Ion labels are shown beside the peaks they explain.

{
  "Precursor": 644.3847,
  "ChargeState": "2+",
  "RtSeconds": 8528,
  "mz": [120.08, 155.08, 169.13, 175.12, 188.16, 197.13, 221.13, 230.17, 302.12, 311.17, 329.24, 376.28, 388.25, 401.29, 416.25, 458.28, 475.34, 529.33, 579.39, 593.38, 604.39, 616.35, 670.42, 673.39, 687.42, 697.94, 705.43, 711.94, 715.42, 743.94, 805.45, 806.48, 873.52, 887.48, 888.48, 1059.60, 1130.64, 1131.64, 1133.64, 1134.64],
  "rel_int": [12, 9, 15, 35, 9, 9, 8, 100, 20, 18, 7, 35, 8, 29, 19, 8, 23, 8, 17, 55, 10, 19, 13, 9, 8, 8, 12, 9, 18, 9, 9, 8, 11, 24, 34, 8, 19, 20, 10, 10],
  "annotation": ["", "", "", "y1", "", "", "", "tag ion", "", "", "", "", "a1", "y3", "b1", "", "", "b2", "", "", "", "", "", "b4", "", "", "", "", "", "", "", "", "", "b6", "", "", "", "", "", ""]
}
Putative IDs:
1. (+229.16)-WIGSVDILR 99%
Modifications: a TMT 6/10/11-plex tag on the N-terminus
Mass error: -0.1 ppm
Share of listed intensity explained: 33%
Backbone bonds with an ion: 5 of 8
From protein: Protein-glutamine gamma-glutamyltransferase 2 (TGM2, A0A0B8RZZ6)
Residues: 254-262
Species: Sus scrofa
Residues the ladder does not order: G3-S4, V5-D6

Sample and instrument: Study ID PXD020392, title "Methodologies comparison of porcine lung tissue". Organism: Sus scrofa domesticus. Conditions of this sample: material: lung tissue; tmt mix: control and hydrogen sulfide inhalation lung samples; fraction: fraction 4. The sample was digested using trypsin. Fragment spectra were generated by HCD and measured on Orbitrap Fusion Lumos.